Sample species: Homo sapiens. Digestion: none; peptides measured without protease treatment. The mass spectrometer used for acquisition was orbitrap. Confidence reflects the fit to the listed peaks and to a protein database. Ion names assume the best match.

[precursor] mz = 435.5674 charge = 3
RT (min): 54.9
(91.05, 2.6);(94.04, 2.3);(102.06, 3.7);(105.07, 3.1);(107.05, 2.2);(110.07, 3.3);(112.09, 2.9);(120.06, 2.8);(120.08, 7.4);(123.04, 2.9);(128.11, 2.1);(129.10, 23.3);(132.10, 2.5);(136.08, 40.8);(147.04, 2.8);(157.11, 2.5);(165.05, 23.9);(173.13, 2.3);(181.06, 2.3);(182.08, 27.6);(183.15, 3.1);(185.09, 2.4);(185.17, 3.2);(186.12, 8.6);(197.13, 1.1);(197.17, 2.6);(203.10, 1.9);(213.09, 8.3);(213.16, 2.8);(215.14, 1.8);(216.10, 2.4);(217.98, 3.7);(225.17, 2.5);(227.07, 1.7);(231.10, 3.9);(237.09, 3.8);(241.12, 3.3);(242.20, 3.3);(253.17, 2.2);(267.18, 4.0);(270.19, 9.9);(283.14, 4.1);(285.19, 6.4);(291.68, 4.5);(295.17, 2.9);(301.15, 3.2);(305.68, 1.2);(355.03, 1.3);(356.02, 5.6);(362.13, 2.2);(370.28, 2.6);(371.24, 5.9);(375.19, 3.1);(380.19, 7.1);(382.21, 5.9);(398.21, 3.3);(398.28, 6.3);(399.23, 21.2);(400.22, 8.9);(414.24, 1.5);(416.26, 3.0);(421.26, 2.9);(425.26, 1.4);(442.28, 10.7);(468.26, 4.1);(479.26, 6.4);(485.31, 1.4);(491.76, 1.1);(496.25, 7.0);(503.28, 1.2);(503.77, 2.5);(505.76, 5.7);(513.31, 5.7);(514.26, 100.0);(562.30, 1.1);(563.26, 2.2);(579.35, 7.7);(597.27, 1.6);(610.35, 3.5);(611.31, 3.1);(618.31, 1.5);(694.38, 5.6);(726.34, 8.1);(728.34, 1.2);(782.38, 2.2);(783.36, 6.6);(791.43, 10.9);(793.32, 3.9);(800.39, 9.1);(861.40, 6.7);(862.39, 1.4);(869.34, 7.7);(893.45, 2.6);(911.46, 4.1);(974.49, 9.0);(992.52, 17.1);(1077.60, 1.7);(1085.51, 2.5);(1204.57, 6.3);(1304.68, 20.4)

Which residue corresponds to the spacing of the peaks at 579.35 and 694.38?
The residue matching the gap of 115.03 is aspartate (D), residue mass 115.03.

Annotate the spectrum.
182.08 [y1], 295.17 [y2], 579.35 [y5], 694.38 [y6], 791.43 [y7], 270.19 [b2], 399.23 [b3], 514.26 [b4], 611.31 [b5], 726.34 [b6], 783.36 [b7], 911.46 [b8], 505.76 [b9 2+], 253.17 [b2-NH3], 382.21 [b3-NH3], 496.25 [b4-H2O], 893.45 [b8-H2O], 992.52 [b9-H2O], 242.20 [a2], 371.24 [a3], 1304.68 [parent], 185.09 [int DP-CO], 185.17 [int VL-CO], 186.12 [int GK], 213.09 [int DP], 213.16 [int VL], 285.19 [int GKV], 301.15 [int DGK], 398.21 [int PDGK], 398.28 [int GKVL], 400.22 [int DGKV], 610.35 [int PDGKVL], 102.06 [immonium E], 112.09 [immonium R-NH3], 136.08 [immonium Y]

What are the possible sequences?
#1 RLEDPDGKVLY: high, 99%

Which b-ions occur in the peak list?
b2, b3, b4, b5, b6, b7, b8 and b9.

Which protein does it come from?
Transmembrane emp24 domain-containing protein 7 (TMED7, Q9Y3B3), residues 76 to 86.

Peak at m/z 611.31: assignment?
m/z 611.31 corresponds to b5, i.e. the first 5 residues (RLEDP), charge 1+.

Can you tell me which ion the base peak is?
The peak at m/z 514.26 is b4: the first 4 residues (RLED), charge 1+.